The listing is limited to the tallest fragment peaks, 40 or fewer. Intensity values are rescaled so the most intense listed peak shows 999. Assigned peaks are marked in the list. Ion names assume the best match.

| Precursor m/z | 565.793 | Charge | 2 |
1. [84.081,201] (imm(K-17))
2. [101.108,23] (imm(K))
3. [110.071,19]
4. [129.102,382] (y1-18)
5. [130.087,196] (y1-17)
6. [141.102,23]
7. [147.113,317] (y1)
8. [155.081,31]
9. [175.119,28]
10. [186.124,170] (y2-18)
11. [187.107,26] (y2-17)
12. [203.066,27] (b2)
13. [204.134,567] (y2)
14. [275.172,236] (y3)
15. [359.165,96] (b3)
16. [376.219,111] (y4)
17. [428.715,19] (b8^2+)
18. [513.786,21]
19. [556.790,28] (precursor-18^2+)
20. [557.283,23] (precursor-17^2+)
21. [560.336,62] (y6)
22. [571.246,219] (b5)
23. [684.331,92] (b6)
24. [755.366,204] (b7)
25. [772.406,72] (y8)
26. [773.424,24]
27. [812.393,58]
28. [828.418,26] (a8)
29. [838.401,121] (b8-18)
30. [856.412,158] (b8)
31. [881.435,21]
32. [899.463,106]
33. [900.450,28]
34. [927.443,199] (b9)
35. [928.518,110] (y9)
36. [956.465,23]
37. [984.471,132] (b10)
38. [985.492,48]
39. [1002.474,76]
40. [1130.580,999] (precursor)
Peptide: SDRPDLATAGK (prob. 0.99)
PTMs: none; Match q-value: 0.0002

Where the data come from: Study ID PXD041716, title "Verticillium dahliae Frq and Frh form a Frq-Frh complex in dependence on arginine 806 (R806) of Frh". Biological source: Verticillium dahliae JR2. Recorded for this sample: strain: JR2; material: mycelium; medium: simulated xylem medium; time: 2 days; extract: GFP pull-down eluate. Digestion of the proteins employed trypsin. The mass spectrometer used for acquisition was Q Exactive HF. Where isotope peaks gave a fragment's charge, it was converted to its singly charged m/z.